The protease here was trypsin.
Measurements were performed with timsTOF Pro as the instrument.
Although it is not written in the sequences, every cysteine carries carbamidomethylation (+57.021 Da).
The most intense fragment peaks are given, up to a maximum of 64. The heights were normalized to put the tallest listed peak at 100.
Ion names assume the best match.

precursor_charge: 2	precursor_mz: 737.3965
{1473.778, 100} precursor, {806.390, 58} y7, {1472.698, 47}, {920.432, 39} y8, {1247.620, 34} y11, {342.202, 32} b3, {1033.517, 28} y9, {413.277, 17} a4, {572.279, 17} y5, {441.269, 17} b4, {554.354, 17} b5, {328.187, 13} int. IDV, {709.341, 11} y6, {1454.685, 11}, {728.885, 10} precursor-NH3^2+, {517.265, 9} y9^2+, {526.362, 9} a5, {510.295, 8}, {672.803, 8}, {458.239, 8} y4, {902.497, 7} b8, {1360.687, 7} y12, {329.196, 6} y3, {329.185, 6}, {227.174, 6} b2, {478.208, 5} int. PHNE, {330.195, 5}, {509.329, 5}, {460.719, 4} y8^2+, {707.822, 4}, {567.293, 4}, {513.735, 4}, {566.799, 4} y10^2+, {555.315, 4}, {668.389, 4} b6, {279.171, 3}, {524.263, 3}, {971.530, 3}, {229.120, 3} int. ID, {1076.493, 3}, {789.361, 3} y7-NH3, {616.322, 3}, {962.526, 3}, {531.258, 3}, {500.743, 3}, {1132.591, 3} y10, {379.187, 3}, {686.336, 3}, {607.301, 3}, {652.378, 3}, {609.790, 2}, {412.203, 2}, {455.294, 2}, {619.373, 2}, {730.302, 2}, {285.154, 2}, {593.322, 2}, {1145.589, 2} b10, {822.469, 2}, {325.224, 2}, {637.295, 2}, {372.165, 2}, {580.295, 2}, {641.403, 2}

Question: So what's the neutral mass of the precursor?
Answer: The value is 1472.778 Da, the product of (m/z − 1.00728) and 2.

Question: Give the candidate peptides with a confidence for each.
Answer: LIDVLNPHNEPGR
Confidence: 99%

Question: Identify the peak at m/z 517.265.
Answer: The peak at m/z 517.265 is assigned to y9^2+, which represents the last 9 residues (LNPHNEPGR), charge 2+.

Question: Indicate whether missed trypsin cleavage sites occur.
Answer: None.